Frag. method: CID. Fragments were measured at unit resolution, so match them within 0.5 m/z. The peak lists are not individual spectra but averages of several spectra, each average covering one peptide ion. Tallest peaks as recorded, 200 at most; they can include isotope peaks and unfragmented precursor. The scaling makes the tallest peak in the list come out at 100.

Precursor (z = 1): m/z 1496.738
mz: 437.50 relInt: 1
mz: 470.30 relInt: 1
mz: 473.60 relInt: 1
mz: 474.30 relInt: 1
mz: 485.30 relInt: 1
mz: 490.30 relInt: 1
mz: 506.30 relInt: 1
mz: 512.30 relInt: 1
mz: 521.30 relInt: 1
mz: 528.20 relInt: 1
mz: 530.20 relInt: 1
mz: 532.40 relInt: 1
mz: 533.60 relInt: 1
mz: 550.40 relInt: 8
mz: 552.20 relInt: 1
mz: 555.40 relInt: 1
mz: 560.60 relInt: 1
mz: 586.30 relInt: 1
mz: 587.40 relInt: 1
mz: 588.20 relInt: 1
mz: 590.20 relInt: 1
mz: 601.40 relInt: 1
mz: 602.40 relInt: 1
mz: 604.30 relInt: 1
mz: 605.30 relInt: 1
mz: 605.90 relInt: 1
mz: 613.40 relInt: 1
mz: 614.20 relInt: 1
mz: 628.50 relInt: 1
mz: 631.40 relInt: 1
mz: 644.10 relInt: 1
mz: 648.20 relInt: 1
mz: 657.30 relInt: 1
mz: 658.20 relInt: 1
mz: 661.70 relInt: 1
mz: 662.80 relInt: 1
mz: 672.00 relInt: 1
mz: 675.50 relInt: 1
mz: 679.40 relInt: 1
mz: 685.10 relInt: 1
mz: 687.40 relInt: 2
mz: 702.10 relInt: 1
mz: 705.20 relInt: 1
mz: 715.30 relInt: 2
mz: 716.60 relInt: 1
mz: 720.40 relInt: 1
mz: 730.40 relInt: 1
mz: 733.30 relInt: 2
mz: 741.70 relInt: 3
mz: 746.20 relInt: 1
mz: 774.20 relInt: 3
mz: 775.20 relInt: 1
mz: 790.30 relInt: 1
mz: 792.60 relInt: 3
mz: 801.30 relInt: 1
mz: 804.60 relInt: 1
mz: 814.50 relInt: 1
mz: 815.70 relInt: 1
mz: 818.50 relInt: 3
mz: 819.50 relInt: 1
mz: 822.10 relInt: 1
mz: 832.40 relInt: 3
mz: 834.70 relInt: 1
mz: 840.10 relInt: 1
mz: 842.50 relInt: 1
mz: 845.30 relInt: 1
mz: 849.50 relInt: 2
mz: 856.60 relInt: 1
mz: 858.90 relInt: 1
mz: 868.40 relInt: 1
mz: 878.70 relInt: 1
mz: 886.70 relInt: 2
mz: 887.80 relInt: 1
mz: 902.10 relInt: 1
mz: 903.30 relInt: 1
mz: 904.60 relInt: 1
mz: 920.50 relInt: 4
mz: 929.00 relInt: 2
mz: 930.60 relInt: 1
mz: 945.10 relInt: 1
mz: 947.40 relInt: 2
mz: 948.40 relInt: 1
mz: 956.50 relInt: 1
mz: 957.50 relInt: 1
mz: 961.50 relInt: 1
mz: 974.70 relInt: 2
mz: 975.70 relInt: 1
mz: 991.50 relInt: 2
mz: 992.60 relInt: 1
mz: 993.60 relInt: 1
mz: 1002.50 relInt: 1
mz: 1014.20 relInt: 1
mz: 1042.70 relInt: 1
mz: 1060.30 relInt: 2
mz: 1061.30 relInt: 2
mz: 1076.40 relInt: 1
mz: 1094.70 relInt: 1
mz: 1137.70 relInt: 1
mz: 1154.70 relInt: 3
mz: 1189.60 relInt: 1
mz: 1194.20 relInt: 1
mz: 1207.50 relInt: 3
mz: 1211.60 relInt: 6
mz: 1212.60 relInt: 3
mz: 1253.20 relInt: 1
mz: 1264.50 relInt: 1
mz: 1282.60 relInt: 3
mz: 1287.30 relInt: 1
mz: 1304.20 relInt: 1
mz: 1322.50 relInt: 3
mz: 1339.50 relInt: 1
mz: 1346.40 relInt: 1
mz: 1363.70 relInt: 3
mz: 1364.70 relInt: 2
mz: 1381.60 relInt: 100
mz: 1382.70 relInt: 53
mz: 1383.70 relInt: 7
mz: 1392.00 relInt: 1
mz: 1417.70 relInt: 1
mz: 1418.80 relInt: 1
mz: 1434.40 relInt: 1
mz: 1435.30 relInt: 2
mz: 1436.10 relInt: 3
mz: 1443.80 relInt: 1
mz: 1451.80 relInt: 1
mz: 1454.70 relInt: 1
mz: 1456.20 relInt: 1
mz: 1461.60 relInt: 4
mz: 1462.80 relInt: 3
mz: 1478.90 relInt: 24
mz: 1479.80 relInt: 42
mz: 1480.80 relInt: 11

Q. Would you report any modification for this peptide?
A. No, none.

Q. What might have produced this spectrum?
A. DVAGYAAGLELFDR (99%)

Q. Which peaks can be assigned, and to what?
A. y4 = 550.40, y7 = 849.50, y8 = 920.50, y9 = 991.50, y11 = 1211.60, y12 = 1282.60, y13 = 1381.60, parent-H2O = 1478.90, parent-NH3 = 1479.80, y9+i = 992.60, y11+i = 1212.60, y13+i = 1382.70

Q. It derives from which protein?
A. Phosphopentomutase (deoB, P0A6K6), residues 314 to 327.

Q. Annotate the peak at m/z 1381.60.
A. Assignment for m/z 1381.60: y13, i.e. the last 13 residues (VAGYAAGLELFDR), charge 1+.

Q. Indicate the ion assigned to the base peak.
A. Ion y13 is the peak at m/z 1381.60: the last 13 residues (VAGYAAGLELFDR), charge 1+.